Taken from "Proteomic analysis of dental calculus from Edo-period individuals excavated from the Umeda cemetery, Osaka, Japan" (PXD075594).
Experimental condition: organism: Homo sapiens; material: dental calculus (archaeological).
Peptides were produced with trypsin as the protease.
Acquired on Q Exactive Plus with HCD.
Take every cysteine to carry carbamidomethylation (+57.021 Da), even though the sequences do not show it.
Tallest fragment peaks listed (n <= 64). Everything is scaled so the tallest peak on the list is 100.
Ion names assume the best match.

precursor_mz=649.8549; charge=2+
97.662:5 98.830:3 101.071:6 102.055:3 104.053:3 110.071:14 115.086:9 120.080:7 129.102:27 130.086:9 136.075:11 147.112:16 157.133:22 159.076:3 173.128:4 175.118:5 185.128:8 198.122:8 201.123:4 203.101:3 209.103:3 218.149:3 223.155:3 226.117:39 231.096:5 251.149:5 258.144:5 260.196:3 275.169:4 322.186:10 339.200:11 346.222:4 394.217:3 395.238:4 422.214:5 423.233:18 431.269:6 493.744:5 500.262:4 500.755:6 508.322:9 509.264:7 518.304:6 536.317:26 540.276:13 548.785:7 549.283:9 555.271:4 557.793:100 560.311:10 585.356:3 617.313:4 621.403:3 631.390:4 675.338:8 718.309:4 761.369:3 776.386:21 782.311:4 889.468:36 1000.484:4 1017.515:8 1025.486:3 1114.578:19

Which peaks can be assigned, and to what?
101.071  imm Q
102.055  imm E
129.102  y1-H2O
130.086  y1-NH3
147.112  y1
157.133  a2
185.128  b2
198.122  PQ-CO internal
226.117  PQ internal
339.200  LPQ internal
431.269  y3
500.262  y8-H2O²⁺
500.755  y8-NH3²⁺
509.264  y8²⁺
548.785  y9-H2O²⁺
549.283  y9-NH3²⁺
555.271  PQLTD internal
557.793  y9²⁺
560.311  y4
675.338  y5
776.386  y6
889.468  y7
1114.578  y9

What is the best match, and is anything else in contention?
ALPQLTDEQRK (confident)

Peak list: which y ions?
y1, y3, y4, y5, y6, y7, y8 and y9.